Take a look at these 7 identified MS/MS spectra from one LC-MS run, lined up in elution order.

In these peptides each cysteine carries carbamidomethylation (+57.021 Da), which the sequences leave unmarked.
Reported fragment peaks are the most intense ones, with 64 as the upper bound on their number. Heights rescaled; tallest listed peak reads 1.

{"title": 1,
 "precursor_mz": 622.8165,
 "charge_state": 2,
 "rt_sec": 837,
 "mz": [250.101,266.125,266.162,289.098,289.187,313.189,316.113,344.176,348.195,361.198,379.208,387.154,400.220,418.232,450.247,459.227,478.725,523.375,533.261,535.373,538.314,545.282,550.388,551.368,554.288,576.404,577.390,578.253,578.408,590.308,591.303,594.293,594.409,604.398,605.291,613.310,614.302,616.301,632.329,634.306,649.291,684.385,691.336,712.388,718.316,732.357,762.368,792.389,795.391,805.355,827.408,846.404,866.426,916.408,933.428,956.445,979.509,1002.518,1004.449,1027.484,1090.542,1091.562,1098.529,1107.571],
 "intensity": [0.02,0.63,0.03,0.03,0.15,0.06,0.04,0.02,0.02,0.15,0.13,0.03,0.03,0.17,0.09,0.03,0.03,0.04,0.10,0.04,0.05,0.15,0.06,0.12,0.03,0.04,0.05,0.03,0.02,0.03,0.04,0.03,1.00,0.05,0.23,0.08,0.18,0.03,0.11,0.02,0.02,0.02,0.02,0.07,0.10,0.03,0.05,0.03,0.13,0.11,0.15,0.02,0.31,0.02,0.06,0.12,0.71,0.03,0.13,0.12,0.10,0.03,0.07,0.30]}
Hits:
1. HQLAYVDEAAK 99%
Annotation: 266.125: b2; 289.187: y3; 313.189: internal QLA; 316.113: internal DEA; 348.195: internal LAY; 361.198: b3-H2O; 379.208: b3; 387.154: internal DEAA; 400.220: y4-H2O; 418.232: y4; 450.247: b4; 478.725: b8 2+; 533.261: y5; 545.282: y10-H2O 2+; 554.288: y10 2+; 613.310: b5; 614.302: precursor-NH3 2+; 632.329: y6; 684.385: a6; 712.388: b6; 795.391: y7; 827.408: b7; 866.426: y8; 956.445: b8; 979.509: y9; 1027.484: b9; 1090.542: y10-NH3; 1098.529: b10; 1107.571: y10

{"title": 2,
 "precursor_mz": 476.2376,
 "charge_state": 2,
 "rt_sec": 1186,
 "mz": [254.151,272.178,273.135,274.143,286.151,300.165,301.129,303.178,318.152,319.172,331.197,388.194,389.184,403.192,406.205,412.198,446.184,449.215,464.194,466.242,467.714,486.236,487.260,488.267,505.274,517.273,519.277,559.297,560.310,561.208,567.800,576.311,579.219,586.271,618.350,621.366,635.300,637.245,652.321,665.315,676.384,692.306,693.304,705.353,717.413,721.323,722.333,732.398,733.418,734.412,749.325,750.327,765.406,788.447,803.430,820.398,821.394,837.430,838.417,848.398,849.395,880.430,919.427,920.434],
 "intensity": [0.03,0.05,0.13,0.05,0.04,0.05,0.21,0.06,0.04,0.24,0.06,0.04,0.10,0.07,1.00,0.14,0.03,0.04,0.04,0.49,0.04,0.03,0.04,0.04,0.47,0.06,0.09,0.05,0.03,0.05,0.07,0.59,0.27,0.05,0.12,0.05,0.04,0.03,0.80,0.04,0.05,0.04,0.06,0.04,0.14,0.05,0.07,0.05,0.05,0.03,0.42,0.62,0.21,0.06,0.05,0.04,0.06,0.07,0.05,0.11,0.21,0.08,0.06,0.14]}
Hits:
1. ADIWYQR 99%
Annotation: 286.151: y2-NH3; 303.178: y2; 318.152: y4-NH3 2+; 449.215: y3-NH3; 466.242: y3; 486.236: b4; 635.300: y4-NH3; 652.321: y4; 765.406: y5; 880.430: y6
Probably mixed in: HYYDIGVAVSGSR, charge 3, m/z 475.24; its peaks: 301.129: b2; 319.172: y3; 406.205: y4; 464.194: b3; 505.274: y5; 576.311: y6; 579.219: b4; 692.306: b5; 732.398: y8; 749.325: b6; 848.398: b7; 919.427: b8

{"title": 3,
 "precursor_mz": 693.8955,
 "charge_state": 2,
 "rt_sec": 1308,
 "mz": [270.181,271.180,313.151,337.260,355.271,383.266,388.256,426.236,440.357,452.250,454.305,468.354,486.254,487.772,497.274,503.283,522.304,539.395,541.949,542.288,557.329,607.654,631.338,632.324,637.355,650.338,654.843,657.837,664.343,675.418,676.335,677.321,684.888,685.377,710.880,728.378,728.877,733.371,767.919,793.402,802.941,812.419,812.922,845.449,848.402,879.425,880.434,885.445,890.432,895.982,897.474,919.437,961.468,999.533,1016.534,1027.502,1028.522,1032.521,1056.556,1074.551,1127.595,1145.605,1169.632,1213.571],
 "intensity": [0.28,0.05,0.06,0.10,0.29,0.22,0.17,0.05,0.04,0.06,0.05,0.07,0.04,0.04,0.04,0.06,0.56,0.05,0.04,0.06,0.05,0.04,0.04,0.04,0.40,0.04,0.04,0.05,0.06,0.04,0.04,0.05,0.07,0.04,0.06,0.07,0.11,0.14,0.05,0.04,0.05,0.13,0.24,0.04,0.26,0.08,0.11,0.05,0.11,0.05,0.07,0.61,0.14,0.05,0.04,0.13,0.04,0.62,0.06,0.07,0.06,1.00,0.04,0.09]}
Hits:
1. IKLLADTEDGLAK 99%
Annotation: 337.260: b3-H2O; 355.271: b3; 388.256: y4; 440.357: a4; 468.354: b4; 486.254: y5-NH3; 503.283: y5; 539.395: b5; 632.324: y6; 637.355: y12 2+; 684.888: precursor-H2O 2+; 685.377: precursor-NH3 2+; 733.371: y7; 848.402: y8; 919.437: y9; 999.533: b9; 1032.521: y10; 1056.556: b10; 1127.595: y11-H2O; 1145.605: y11; 1169.632: b11

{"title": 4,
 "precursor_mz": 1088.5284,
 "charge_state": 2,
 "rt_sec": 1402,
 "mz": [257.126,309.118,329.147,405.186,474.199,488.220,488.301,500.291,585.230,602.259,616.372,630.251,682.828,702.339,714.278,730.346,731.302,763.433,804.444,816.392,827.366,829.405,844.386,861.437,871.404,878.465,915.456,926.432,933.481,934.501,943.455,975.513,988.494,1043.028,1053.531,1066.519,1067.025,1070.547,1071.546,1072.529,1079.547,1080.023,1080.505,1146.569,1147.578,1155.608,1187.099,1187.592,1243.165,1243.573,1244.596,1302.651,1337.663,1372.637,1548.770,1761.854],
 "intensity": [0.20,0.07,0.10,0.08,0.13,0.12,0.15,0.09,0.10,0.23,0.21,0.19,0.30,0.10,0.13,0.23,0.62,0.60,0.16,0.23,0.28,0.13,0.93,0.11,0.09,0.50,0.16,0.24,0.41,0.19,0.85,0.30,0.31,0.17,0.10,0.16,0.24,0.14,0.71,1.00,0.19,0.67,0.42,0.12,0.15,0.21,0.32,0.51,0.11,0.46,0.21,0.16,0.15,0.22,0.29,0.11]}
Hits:
1. AEQLLQECRDEGMVTAIGR 90%
Annotation: 329.147: b3; 500.291: y5-NH3; 616.372: y6; 682.828: y12 2+; 804.444: y8; 933.481: y9; 988.494: y17 2+; 1080.023: precursor-NH3 2+; 1187.592: y11-NH3; 1243.573: b10; 1372.637: b11

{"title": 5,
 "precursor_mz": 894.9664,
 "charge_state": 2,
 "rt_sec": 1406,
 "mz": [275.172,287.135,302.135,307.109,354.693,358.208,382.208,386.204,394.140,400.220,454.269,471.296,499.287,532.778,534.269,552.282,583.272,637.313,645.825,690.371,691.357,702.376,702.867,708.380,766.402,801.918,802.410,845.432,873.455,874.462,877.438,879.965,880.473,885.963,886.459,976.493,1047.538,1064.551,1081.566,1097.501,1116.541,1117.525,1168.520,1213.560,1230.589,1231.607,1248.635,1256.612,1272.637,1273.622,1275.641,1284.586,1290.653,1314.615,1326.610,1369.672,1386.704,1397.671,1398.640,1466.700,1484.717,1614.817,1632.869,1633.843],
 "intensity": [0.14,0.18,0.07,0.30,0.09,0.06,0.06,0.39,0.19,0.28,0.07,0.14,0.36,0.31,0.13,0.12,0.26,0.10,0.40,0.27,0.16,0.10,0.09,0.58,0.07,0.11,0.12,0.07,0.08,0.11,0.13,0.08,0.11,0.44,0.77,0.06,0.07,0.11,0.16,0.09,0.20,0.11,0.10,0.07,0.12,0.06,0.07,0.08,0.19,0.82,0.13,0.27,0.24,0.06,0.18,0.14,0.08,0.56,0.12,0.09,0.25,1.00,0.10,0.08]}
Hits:
1. VSAQLPEAVADRYVDR 99%
Annotation: 287.135: internal SAQ; 358.208: a4; 386.204: b4; 400.220: internal SAQL; 471.296: a5; 499.287: b5; 532.778: y9 2+; 534.269: y4-H2O; 552.282: y4; 583.272: internal PEAVAD; 637.313: y11-NH3 2+; 645.825: y11 2+; 690.371: y5-H2O; 691.357: y5-NH3; 702.376: y12 2+; 708.380: y5; 766.402: y13 2+; 801.918: y14 2+; 845.432: y15 2+; 885.963: precursor-H2O 2+; 886.459: precursor-NH3 2+; 976.493: y8-NH3; 1047.538: y9-NH3; 1064.551: y9; 1081.566: b11; 1272.637: y11-H2O; 1273.622: y11-NH3; 1290.653: y11; 1386.704: y12-NH3; 1614.817: b15
Probably mixed in: VSDYGTATRDFALSCGA, charge 2, m/z 895.91; its peaks: 302.135: b3; 307.109: y3; 394.140: y4; 1097.501: y10; 1284.586: b12; 1326.610: y13; 1397.671: b13

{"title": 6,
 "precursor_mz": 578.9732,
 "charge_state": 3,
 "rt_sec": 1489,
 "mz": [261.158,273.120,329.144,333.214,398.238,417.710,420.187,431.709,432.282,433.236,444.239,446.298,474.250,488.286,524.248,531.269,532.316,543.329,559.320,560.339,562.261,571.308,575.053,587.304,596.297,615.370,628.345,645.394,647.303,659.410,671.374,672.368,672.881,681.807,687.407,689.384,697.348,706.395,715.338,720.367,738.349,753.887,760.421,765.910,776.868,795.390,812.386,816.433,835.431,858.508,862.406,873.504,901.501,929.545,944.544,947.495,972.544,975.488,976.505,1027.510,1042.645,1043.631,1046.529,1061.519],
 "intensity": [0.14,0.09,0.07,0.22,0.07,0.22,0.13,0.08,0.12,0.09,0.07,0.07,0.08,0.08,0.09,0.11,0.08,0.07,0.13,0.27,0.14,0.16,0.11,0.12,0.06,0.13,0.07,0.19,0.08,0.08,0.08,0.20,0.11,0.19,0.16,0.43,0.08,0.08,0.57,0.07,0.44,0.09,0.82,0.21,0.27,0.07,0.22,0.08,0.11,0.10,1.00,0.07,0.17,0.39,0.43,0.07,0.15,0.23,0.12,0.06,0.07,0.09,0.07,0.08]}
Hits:
1. DTLRGGDFLAEQVSVK 90%
Annotation: 329.144: internal AEQ; 333.214: y3; 431.709: b8 2+; 432.282: y4; 560.339: y5; 671.374: y6-H2O; 689.384: y6; 715.338: b7; 760.421: y7; 862.406: b8; 873.504: y8; 947.495: a9; 975.488: b9; 1046.529: b10

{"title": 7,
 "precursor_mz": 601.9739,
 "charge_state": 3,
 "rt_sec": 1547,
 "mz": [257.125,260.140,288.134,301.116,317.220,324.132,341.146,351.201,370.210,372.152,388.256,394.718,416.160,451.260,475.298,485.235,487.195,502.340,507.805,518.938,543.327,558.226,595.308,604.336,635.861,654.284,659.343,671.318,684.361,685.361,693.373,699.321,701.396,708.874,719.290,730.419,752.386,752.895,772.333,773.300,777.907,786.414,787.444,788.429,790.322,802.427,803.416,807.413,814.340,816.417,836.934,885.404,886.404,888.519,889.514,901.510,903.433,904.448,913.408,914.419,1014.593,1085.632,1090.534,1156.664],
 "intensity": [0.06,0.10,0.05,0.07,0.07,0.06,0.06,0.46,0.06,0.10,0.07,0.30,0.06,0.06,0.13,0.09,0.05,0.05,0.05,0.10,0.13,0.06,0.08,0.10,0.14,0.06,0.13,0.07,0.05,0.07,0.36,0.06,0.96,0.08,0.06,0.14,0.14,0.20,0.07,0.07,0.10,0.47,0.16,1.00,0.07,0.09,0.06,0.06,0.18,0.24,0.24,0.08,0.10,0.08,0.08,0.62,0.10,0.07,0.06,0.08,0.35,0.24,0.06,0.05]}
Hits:
1. MTWDNAALLSPETAKR 99%
Annotation: 257.125: internal NAA; 260.140: internal TW-CO; 288.134: internal TW; 301.116: internal DNA; 351.201: y6 2+; 370.210: internal NAAL; 372.152: internal DNAA; 394.718: y7 2+; 416.160: internal WDN; 451.260: y8 2+; 475.298: y4; 487.195: internal WDNA; 507.805: y9 2+; 543.327: y10 2+; 604.336: y5; 635.861: y12 2+; 684.361: y6-NH3; 693.373: y13 2+; 701.396: y6; 719.290: b6; 773.300: b7-NH3; 777.907: y14-NH3 2+; 786.414: y14 2+; 788.429: y7; 790.322: b7; 836.934: y15 2+; 885.404: b8-H2O; 901.510: y8; 1014.593: y9; 1085.632: y10; 1156.664: y11
Probably mixed in: ADHFVEDVTGQTLALGK, charge 3, m/z 600.98; its peaks: 317.220: y3; 324.132: b3; 388.256: y4; 814.340: b7; 888.519: y9; 913.408: b8

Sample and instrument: Source organism: Myxococcus xanthus DK 1622. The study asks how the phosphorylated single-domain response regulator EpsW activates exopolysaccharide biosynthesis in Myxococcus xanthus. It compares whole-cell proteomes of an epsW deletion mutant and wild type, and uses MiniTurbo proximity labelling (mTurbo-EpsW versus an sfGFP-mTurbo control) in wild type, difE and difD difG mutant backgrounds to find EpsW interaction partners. The digesting enzyme was trypsin. Instrument: Orbitrap Exploris 480 (fragmentation by HCD).